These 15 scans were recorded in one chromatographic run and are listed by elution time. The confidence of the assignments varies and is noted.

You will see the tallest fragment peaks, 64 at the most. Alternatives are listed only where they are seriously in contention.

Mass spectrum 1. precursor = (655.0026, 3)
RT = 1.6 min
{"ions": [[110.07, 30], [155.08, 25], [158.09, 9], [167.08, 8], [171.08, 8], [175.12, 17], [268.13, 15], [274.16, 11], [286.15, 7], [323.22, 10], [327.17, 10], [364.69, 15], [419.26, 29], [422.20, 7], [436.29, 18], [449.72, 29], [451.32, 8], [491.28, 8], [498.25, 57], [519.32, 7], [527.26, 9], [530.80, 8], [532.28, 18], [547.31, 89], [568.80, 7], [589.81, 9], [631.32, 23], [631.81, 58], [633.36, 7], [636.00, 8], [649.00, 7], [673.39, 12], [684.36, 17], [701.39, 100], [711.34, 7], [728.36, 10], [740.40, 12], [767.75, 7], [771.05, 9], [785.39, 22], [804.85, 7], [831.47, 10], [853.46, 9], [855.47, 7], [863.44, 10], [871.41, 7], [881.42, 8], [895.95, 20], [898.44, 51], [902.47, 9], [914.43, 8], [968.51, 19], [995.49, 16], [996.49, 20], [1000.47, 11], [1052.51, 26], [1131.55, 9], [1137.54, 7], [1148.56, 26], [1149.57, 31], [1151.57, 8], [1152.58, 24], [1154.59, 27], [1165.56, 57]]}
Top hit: (tmtpro)-NQPGPP(ox)GPP(ox)GPP(ox)GSAGAR 65%; alternatively (tmtpro)-NQPGP(ox)PGPP(ox)GPP(ox)GSAGAR 10%; alternatively other 25%
Localization is not certain.
Fragment assignments, assuming the first: 175.12 y1 | 631.32 y7 | 728.36 y8 | 364.69 y8^2 | 785.39 y9 | 898.44 y10 | 449.72 y10^2 | 995.49 y11 | 498.25 y11^2 | 1052.51 y12 | 1165.56 y13 | 631.81 y14^2 | 419.26 b1 | 547.31 b2 | 701.39 b4 | 968.51 b7 | 158.09 y1-NH3 | 286.15 y3-NH3 | 711.34 y8-NH3 | 881.42 y10-NH3 | 684.36 b4-NH3 | 519.32 a2 | 673.39 a4 | 649.00 p-H2O^3 | 155.08 internal PG | 171.08 internal P(ox)G | 268.13 internal GPP(ox) | 422.20 internal PGPP(ox)G | 996.49 y11 13C

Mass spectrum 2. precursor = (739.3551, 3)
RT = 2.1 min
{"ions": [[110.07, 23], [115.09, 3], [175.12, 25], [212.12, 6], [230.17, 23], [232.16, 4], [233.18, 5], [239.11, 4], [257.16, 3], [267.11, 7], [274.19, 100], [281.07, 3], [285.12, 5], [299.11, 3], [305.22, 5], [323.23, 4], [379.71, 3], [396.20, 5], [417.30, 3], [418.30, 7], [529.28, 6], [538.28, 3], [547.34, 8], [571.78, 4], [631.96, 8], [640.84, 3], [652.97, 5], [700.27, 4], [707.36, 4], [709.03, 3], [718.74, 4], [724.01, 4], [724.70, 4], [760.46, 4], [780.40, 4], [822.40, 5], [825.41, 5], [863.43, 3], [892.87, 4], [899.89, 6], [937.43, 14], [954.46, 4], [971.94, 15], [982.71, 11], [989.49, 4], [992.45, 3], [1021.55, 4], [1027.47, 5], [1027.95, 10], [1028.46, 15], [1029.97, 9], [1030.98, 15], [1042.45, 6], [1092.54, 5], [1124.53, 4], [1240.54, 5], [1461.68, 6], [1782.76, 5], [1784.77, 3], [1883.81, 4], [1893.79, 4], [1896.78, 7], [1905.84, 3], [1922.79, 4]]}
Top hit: (tmtpro)-IEC(cam)DDK(tmtpro)GDGS(-h2o)C(cam)DVR 30%; alternatively (tmtpro)-IEC(cam)DDK(tmtpro)GDGSC(cam)D(-h2o)VR 30%; alternatively (tmtpro)-IEC(cam)DDK(tmtpro)GD(-h2o)GSC(cam)DVR 25%; alternatively other 15%
Localization is not certain.
Fragment assignments, assuming the first: 175.12 y1 | 274.19 y2 | 899.89 y13^2 | 418.30 b1 | 547.34 b2 | 707.36 b3 | 822.40 b4 | 937.43 b5 | 971.94 b12^2 | 257.16 y2-NH3 | 825.41 b10-H2O^2

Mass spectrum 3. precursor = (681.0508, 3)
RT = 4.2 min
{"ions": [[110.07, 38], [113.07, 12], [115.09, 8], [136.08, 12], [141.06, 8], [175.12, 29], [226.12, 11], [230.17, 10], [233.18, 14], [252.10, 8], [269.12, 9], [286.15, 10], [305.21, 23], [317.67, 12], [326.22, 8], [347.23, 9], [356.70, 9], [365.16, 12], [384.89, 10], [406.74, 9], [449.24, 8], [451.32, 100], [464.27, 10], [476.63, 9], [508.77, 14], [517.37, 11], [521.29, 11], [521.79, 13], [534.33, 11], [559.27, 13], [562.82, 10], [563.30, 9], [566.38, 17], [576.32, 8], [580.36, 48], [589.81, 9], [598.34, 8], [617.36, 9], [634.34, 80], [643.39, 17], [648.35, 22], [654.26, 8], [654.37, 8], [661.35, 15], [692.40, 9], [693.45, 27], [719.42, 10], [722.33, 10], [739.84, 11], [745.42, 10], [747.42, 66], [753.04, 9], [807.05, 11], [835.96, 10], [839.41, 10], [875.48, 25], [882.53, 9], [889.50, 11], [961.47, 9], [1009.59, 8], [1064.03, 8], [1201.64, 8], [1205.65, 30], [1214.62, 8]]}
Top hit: (tmtpro)-EEAIQRQ(deam)STLEK(tmtpro) 80%; alternatively (tmtpro)-EEAIQ(deam)RQSTLEK(tmtpro) 5%; alternatively other 15%
Fragment assignments, assuming the first: 451.32 y1 | 580.36 y2 | 693.45 y3 | 347.23 y3^2 | 563.30 b2 | 634.34 b3 | 747.42 b4 | 875.48 b5 | 719.42 a4 | 305.21 intact tag

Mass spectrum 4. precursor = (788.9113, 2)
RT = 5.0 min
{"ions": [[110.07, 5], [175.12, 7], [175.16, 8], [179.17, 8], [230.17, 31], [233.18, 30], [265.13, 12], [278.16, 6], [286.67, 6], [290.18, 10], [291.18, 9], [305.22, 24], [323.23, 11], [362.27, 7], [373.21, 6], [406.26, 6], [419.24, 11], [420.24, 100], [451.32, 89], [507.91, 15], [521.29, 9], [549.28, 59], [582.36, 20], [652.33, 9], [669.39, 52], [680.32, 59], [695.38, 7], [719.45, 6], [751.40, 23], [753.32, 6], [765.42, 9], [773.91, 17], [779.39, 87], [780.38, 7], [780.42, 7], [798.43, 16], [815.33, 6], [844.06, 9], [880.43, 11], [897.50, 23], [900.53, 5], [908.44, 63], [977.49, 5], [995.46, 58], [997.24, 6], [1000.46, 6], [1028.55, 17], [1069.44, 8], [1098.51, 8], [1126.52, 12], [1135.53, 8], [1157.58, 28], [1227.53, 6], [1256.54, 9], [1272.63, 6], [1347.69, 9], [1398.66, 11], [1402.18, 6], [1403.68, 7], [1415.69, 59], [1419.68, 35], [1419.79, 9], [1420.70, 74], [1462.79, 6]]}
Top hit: (tmtpro)-DEMVESMK(tmtpro) 99%
Fragment assignments: 451.32 y1 | 582.36 y2 | 669.39 y3 | 798.43 y4 | 897.50 y5 | 1157.58 y7 | 420.24 b1 | 549.28 b2 | 680.32 b3 | 779.39 b4 | 908.44 b5 | 995.46 b6 | 780.42 y4-H2O | 521.29 a2 | 652.33 a3 | 751.40 a4 | 305.22 intact tag

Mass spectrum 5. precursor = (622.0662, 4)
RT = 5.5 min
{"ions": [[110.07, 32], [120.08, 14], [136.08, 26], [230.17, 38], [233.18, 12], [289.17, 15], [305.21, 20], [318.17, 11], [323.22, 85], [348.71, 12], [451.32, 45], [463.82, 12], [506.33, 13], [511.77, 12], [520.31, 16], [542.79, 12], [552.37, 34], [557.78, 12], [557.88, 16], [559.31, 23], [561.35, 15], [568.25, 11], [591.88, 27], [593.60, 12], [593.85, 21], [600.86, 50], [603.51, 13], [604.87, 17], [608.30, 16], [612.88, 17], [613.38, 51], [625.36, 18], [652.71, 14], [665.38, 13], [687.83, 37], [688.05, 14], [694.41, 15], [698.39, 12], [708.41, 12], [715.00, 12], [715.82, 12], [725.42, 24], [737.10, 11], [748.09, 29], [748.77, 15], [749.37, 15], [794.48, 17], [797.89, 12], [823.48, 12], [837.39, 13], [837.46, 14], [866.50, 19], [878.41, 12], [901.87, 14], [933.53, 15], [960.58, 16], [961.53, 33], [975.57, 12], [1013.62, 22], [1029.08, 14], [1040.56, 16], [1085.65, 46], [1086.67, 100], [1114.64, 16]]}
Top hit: (tmtpro)-SQN(deam)GGEPDFHAVEPYTK(tmtpro) 98%
Fragment assignments: 451.32 y1 | 552.37 y2 | 698.39 y9^2 | 520.31 b2 | 749.37 b5 | 878.41 b6 | 687.83 b10^2 | 837.39 b13^2 | 794.48 y4-H2O | 110.07 immonium H | 120.08 immonium F | 136.08 immonium Y | 305.21 intact tag

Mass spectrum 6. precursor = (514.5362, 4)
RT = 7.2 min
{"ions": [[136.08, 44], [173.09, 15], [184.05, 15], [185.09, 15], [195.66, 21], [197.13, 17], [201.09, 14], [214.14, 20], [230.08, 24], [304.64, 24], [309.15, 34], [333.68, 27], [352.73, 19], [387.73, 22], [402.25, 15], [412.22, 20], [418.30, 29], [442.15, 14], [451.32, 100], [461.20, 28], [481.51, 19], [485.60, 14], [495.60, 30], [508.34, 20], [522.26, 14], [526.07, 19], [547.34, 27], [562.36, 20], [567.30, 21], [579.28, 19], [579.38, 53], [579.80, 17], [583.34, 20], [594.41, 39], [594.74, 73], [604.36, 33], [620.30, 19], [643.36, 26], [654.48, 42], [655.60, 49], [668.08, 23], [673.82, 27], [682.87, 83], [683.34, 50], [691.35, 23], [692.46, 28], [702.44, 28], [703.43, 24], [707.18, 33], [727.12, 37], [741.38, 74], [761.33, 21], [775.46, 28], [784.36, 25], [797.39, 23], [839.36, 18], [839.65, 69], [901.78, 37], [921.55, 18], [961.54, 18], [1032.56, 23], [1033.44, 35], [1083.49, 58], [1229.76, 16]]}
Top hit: (tmtpro)-LEGVAEETDNLQK(tmtpro) with an M+1 precursor 99%
Fragment assignments: 451.32 y1 | 579.38 y2 | 692.46 y3 | 418.30 b1 | 547.34 b2 | 604.36 b3 | 703.43 b4 | 1032.56 b7 | 562.36 y2-NH3

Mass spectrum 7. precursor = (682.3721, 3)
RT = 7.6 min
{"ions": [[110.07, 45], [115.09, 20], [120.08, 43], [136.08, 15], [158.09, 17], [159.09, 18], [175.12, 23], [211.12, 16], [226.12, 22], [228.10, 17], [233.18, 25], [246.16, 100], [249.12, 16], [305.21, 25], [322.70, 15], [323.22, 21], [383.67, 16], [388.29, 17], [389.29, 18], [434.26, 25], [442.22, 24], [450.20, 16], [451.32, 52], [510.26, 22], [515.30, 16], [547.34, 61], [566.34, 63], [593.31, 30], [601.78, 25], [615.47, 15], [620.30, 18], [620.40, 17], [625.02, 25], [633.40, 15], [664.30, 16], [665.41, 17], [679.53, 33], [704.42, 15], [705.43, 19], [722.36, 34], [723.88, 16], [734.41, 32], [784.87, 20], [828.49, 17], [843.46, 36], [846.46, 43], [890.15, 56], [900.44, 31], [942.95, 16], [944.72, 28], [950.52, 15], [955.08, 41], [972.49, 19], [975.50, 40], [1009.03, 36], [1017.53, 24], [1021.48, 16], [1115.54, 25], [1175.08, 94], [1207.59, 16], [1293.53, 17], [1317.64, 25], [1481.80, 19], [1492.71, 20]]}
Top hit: (tmtpro)-ELPSDERFTVDK(tmtpro) with an M+1 precursor 90%
Fragment assignments: 451.32 y1 | 566.34 y2 | 665.41 y3 | 434.26 b1 | 547.34 b2 | 846.46 b5 | 975.50 b6 | 120.08 immonium F | 305.21 intact tag

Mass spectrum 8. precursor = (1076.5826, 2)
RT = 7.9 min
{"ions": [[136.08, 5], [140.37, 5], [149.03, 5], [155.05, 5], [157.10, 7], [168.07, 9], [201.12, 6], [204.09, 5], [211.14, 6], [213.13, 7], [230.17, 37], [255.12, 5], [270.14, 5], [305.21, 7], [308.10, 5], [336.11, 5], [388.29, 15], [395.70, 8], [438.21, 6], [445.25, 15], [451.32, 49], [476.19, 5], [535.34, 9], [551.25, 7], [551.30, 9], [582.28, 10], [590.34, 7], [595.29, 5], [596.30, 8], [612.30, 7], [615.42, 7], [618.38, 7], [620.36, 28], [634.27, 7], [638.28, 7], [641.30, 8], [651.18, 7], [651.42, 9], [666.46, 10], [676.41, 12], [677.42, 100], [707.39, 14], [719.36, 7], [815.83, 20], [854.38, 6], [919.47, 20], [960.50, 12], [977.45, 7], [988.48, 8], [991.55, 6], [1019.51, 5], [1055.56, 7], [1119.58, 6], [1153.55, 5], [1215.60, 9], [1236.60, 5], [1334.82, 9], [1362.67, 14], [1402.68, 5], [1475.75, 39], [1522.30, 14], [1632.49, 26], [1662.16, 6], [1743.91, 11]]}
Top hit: (tmtpro)-SIDSPDSLENIPEK(tmtpro) 99%
Fragment assignments: 451.32 y1 | 677.42 y3 | 620.36 b3 | 707.39 b4 | 919.47 b6 | 1119.58 b8 | 1362.67 b10 | 1475.75 b11 | 1743.91 y13-NH3 | 988.48 b7-H2O

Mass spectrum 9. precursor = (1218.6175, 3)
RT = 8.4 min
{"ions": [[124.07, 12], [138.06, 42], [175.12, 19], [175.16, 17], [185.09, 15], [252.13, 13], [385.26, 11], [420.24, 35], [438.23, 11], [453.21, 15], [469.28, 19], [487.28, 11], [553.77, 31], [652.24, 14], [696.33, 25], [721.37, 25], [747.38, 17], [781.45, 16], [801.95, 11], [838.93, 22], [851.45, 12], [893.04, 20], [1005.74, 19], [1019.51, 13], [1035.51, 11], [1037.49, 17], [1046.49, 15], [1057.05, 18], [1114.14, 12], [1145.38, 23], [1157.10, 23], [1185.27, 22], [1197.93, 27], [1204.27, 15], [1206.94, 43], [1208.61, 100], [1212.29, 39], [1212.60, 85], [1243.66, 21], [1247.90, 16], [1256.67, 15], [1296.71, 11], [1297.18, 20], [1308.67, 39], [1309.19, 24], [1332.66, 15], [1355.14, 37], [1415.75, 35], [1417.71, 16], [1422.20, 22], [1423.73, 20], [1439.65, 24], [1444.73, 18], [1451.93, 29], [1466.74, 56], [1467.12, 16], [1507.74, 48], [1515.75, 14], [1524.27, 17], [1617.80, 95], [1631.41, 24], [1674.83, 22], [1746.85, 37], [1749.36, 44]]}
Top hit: (tmtpro)-DSVDSAGTSPTAVLAAGEEVGAGGGPGGGRPGAGTPLR with an M+1 precursor 60%; alternatively other 40%
Fragment assignments: 175.12 y1 | 385.26 y3 | 1308.67 y30^2 | 1466.74 y34^2 | 1524.27 y35^2 | 420.24 b1 | 721.37 b4 | 469.28 y4-NH3 | 1417.71 y17-NH3 | 851.45 y20-H2O^2 | 1157.10 y27-H2O^2 | 1256.67 y29-NH3^2 | 1515.75 y35-NH3^2 | 1019.51 b8-H2O | 1674.83 b36-NH3^2 | 1212.29 p-H2O^3 | 1212.60 p-NH3^3

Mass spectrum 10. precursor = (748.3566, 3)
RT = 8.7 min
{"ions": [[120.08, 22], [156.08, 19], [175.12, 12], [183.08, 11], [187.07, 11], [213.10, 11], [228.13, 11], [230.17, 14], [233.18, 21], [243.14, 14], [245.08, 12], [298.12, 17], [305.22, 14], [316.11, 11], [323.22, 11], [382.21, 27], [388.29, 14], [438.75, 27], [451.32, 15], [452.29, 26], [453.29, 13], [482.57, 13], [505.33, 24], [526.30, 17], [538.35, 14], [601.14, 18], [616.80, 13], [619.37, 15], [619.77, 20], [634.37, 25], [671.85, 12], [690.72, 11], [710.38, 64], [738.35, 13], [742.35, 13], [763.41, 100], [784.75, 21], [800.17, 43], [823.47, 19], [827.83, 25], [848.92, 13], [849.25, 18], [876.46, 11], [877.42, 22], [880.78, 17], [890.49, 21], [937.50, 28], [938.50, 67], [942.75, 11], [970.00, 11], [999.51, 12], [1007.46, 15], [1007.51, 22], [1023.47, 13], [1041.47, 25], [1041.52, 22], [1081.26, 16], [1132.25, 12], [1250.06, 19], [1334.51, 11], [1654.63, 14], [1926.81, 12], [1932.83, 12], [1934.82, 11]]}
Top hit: (tmtpro)-TVEEIEAC(cam)MAGC(cam)DK(tmtpro), carrying a sodium ion in place of a proton (+21.982 Da) at an undetermined site 40%; alternatively other 60%
Fragment assignments: 451.32 y1 | 1007.46 y6 | 619.77 y8^2 | 505.33 b2 | 634.37 b3 | 763.41 b4 | 742.35 p-H2O^3

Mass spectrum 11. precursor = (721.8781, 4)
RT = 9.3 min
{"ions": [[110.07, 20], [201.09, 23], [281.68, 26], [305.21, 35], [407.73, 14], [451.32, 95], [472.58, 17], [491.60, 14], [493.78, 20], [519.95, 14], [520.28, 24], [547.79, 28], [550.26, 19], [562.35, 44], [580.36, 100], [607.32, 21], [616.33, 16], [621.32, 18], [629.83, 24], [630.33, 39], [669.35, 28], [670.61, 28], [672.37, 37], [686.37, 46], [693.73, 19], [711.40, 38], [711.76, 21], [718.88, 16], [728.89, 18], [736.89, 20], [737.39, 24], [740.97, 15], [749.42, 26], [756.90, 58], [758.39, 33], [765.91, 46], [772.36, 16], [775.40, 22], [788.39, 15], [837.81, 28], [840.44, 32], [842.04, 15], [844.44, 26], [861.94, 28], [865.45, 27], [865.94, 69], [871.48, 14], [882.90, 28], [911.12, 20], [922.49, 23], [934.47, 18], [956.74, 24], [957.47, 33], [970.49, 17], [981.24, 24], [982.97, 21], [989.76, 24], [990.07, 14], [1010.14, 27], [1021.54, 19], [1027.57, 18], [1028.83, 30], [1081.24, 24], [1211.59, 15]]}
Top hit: (tmtpro)-Q(deam)HGMIRTEITGAEIAEEMEK(tmtpro) with an M+2 precursor 75%; alternatively other 25%
Fragment assignments: 451.32 y1 | 580.36 y2 | 711.40 y3 | 840.44 y4 | 629.83 b8^2 | 686.37 b9^2 | 736.89 b10^2 | 491.60 b10^3 | 865.45 b13^2 | 562.35 y2-H2O | 281.68 y2-H2O^2 | 621.32 b8-NH3^2 | 756.90 b11-NH3^2 | 110.07 immonium H | 305.21 intact tag | 737.39 b10^2 13C

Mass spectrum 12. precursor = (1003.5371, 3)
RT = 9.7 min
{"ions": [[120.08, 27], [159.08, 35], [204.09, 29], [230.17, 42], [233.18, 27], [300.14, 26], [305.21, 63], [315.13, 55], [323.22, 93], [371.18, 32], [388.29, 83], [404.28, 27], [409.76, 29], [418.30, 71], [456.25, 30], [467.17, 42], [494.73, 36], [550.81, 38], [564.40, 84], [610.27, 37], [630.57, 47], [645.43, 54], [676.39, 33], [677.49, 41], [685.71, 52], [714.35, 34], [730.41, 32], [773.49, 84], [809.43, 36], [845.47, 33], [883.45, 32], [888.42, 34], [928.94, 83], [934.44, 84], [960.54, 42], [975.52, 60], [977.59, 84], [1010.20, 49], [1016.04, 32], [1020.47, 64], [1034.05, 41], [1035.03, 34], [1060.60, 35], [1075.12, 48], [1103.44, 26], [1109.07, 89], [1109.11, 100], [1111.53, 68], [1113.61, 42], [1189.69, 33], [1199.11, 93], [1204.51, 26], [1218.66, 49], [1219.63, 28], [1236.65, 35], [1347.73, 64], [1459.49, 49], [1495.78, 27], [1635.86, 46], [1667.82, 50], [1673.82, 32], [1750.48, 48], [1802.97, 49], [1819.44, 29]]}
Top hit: (tmtpro)-VAGIQEGTSAEQEGLQEGDQILK(tmtpro) 90%
Fragment assignments: 564.40 y2 | 677.49 y3 | 977.59 y6 | 404.28 b1 | 645.43 b4 | 773.49 b5 | 1060.60 b8 | 1218.66 b10 | 1347.73 b11 | 305.21 intact tag

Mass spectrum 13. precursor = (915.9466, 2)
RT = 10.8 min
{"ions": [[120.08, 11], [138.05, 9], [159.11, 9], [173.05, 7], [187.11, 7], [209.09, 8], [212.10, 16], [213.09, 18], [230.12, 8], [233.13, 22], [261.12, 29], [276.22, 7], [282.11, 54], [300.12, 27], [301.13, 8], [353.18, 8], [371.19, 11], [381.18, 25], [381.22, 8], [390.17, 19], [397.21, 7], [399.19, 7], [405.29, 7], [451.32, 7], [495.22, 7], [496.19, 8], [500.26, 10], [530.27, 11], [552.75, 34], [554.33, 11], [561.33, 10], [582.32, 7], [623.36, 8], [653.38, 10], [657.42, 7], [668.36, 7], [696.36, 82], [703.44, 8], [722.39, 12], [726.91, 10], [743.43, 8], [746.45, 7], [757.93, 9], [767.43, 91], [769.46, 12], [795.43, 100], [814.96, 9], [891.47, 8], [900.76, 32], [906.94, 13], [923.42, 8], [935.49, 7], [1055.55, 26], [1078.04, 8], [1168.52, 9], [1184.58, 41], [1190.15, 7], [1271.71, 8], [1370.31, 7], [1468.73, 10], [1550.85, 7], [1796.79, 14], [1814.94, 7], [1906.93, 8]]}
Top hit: (tmtpro)-NYNVPYEPDSVVM 50%; alternatively other 50%
Fragment assignments: 582.32 b2 | 696.36 b3 | 795.43 b4 | 1055.55 b6 | 1184.58 b7 | 554.33 a2 | 668.36 a3 | 767.43 a4 | 906.94 p-H2O^2 | 282.11 internal PDS-H2O | 300.12 internal PDS

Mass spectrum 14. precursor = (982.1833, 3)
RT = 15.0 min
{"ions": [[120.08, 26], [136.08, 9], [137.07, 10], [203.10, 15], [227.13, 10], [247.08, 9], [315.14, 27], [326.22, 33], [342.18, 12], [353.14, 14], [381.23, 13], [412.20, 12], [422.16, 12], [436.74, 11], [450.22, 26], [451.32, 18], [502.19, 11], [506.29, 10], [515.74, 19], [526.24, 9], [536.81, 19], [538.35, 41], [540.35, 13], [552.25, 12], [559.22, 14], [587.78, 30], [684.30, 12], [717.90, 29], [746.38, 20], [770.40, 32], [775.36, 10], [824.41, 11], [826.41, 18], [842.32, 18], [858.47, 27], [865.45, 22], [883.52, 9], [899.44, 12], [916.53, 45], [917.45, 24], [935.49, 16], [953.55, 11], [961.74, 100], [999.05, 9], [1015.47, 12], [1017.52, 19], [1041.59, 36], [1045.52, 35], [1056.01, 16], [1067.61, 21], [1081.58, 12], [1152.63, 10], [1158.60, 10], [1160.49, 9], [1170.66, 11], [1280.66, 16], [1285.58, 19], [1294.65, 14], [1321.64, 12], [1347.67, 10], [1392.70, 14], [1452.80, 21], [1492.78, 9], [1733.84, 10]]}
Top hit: (tmtpro)-AFC(cam)SFQIYAVPWQGTMTLSK(tmtpro) with an M+1 precursor 99%
Fragment assignments: 451.32 y1 | 538.35 y2 | 326.22 y3^2 | 883.52 y5 | 1041.59 y7 | 1452.80 y10 | 917.45 b5 | 1045.52 b6 | 1158.60 b7 | 1321.64 b8 | 1392.70 b9 | 1152.63 y8-NH3 | 717.90 y10-H2O^2 | 899.44 b5-H2O | 1017.52 a6 | 412.20 internal PWQ | 120.08 immonium F | 136.08 immonium Y

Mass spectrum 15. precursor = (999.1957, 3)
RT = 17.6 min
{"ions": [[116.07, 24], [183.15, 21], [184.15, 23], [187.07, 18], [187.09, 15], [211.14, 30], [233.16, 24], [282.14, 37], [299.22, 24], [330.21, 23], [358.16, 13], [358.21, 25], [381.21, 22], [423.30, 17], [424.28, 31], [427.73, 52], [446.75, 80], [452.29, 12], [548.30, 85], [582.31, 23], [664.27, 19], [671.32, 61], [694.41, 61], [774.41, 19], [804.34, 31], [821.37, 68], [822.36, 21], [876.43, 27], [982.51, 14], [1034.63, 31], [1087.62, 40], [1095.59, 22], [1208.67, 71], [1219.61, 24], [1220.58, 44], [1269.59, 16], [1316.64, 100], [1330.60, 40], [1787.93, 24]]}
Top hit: (tmtpro)-FELC(cam)QLLPLFLPPTTVPPEC(cam)YR with an M+1 precursor 90%
Fragment assignments: 821.37 y6 | 1316.64 y11 | 452.29 b1 | 694.41 b3 | 982.51 b5 | 1095.59 b6 | 1208.67 b7 | 804.34 y6-NH3

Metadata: Sample from Homo sapiens. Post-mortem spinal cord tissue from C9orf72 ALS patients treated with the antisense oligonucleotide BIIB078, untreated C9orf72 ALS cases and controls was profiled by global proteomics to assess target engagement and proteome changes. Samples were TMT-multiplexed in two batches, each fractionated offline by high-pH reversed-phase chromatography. Proteolysis was carried out with trypsin. Mass spectrometer: Orbitrap Astral. Fragmentation method: HCD.